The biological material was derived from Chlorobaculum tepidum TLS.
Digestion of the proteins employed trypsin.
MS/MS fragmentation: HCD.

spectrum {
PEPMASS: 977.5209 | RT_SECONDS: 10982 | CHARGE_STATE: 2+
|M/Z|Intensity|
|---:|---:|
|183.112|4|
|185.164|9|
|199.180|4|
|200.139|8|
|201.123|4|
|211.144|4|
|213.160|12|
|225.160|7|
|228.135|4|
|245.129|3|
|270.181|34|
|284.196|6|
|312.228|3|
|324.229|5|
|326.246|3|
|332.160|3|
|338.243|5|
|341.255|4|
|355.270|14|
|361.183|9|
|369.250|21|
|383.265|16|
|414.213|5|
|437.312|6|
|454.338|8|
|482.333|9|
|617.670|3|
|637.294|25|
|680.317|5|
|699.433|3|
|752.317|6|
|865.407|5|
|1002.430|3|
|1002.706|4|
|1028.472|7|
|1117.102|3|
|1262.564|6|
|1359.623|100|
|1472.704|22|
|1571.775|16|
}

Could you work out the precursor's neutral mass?
1953.027 Da. Working: subtract the proton mass 1.00728 from the m/z, then multiply by 2.

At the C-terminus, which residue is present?
Arginine (R).

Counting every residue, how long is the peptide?
The peptide is 17 residues long.

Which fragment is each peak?
361.18  y3
637.29  y5
752.32  y6
865.41  y7
1028.47  y8
1262.56  y10
1359.62  y11
680.32  y11^2
1472.70  y12
1571.78  y13
270.18  b3
383.27  b4
482.33  b5
355.27  a4
454.34  a5
185.16  internal VI-CO
211.14  internal LP
213.16  internal VI
312.23  internal VIV
326.25  internal IVL
332.16  internal PSF
369.25  internal GVIV

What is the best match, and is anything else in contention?
IGVIVLPSFYLDFEGER, probability 0.99

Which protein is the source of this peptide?
Carboxyl-terminal protease (prc, Q8KDJ6), residues 341 to 357.

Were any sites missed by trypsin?
No site was missed.

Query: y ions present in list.
y3, y5, y6, y7, y8, y10, y11, y12 and y13.

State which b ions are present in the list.
b3, b4 and b5.